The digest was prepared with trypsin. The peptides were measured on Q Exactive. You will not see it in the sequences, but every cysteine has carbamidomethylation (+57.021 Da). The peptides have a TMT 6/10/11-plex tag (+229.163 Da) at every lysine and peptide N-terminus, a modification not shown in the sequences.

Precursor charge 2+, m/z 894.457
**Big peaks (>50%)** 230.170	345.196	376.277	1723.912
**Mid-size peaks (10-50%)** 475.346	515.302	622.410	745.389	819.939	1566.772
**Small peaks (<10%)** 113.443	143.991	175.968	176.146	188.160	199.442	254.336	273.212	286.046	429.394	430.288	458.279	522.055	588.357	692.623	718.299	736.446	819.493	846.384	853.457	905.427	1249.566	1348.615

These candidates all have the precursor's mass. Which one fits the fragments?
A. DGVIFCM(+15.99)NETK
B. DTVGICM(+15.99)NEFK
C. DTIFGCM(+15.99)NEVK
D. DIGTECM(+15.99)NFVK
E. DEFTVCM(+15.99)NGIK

D
Matched b and y ions per candidate: 2 for A, 2 for B, 3 for C, 9 for D and 2 for E.

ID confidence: confident, 99%
Fragment assignments: whole tag (230.170), y1 (376.277), b1 (345.196), b5 (745.389), y2 (475.346), y3 (622.410), b3 (515.302), b9-CH4SO (1249.566), a2 (430.288), y4 (736.446), b6 (905.427), y5-CH4SO (819.493), b2 (458.279)